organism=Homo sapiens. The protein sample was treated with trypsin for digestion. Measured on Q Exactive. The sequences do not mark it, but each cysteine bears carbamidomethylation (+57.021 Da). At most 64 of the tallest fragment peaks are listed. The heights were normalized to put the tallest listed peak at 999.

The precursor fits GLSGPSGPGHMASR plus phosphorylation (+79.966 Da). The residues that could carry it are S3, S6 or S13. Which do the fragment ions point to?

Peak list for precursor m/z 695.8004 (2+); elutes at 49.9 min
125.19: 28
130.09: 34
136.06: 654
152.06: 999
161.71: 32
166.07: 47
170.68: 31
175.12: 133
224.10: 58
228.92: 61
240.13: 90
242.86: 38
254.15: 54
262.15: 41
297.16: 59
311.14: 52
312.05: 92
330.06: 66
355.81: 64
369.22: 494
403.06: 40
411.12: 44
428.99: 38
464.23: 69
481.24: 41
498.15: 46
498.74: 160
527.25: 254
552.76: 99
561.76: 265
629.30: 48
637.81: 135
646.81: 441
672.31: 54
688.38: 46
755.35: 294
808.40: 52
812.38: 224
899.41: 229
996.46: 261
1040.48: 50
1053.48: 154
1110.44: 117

On the basis of y11^2 at 527.25, y9 at 899.41 and y10 at 996.46, the site that fits is S3, not S6. Looking at y11^2 at 527.25, y7 at 755.35 and y10 at 996.46, the match is with S3, not with S13. S3 is the site: GLS[Phospho]GPSGPGHMASR.

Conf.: 99%
Assignments: y1 = 175.12 | b3-H3PO4 = 240.13 | y2 = 262.15 | b4-H3PO4 = 297.16 | y4 = 464.23 | b6-H3PO4 = 481.24 | y10^2 = 498.74 | y11^2 = 527.25 | y12-H3PO4^2 = 561.76 | p-H3PO4^2 = 646.81 | y7 = 755.35 | y8 = 812.38 | y9 = 899.41 | y10 = 996.46 | y11 = 1053.48